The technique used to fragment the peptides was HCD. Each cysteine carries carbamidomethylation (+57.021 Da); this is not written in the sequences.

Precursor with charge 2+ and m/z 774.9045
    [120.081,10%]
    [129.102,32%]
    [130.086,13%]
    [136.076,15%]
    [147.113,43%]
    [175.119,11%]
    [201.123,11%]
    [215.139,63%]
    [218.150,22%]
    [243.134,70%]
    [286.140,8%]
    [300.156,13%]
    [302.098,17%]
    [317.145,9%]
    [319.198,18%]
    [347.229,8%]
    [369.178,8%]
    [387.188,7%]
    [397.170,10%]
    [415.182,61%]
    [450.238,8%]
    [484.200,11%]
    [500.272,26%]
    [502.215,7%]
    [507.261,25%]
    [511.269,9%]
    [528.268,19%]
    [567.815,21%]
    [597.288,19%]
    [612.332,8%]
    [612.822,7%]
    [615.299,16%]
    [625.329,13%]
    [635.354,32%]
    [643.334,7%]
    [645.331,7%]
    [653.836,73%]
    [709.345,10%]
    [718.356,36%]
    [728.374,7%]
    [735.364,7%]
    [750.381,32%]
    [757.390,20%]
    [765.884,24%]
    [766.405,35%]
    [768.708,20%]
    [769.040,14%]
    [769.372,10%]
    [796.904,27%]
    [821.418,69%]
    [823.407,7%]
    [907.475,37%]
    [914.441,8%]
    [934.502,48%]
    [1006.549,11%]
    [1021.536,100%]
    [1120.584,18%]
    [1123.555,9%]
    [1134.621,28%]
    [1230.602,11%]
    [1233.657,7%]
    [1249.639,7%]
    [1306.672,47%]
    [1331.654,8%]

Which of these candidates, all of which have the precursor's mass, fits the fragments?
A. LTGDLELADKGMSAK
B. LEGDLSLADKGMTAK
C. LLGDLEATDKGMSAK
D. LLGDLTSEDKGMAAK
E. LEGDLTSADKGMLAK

LEGDLSLADKGMTAK, listed as B.

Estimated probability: 99%
Annotated peaks: 129.102 -> y1-H2O+ | 130.086 -> y1-NH3+ | 147.113 -> y1+ | 201.123 -> y2-NH3+ | 215.139 -> a2+ | 218.150 -> y2+ | 243.134 -> b2+ | 286.140 -> internal GDL | 300.156 -> b3+ | 302.098 -> internal EGD | 319.198 -> y3+ | 387.188 -> a4+ | 397.170 -> b4-H2O+ | 415.182 -> b4+ | 450.238 -> y4+ | 500.272 -> a5+ | 507.261 -> y5+ | 511.269 -> y10++ | 528.268 -> b5+ | 567.815 -> y11++ | 597.288 -> b6-H2O+ | 615.299 -> b6+ | 625.329 -> y12++ | 635.354 -> y6+ | 645.331 -> y13-NH3++ | 653.836 -> y13++ | 709.345 -> y14-H2O++ | 718.356 -> y14++ | 728.374 -> b7+ | 750.381 -> y7+ | 821.418 -> y8+ | 914.441 -> b9+ | 934.502 -> y9+ | 1021.536 -> y10+ | 1134.621 -> y11+ | 1230.602 -> b12+ | 1249.639 -> y12+ | 1306.672 -> y13+ | 1331.654 -> b13+